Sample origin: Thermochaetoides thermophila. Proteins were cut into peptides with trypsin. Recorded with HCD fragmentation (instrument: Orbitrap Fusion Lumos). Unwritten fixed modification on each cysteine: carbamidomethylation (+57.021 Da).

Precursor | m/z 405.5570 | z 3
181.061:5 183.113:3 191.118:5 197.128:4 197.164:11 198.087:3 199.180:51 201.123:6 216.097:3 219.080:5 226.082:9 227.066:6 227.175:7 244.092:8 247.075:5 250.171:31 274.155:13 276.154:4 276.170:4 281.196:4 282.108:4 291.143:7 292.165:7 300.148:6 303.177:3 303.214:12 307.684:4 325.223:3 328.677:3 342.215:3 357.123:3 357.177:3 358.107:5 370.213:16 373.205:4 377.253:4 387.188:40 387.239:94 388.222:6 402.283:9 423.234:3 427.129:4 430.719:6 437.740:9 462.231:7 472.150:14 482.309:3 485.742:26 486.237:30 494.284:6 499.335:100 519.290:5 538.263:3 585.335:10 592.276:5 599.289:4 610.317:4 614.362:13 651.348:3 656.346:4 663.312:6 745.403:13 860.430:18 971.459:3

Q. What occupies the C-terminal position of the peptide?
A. That is arginine (R).

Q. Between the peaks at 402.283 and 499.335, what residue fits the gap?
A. Taking the difference yields 97.052, in agreement with proline (P), residue mass 97.053.

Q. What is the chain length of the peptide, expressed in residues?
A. Its length is 10 residues.

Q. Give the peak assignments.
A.
303.214 → y2
402.283 → y3
499.335 → y4
250.171 → y4 2+
614.362 → y5
307.684 → y5 2+
745.403 → y6
373.205 → y6 2+
860.430 → y7
430.719 → y7 2+
227.175 → b2
482.309 → y4-NH3
971.459 → y8-NH3
485.742 → y8-H2O 2+
486.237 → y8-NH3 2+
199.180 → a2
197.128 → internal-PV
216.097 → internal-QD-CO
219.080 → internal-DM-CO
244.092 → internal-QD
247.075 → internal-DM
325.223 → internal-PVK
357.177 → internal-IQD

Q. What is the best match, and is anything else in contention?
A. LIQDMDPVKR - 0.99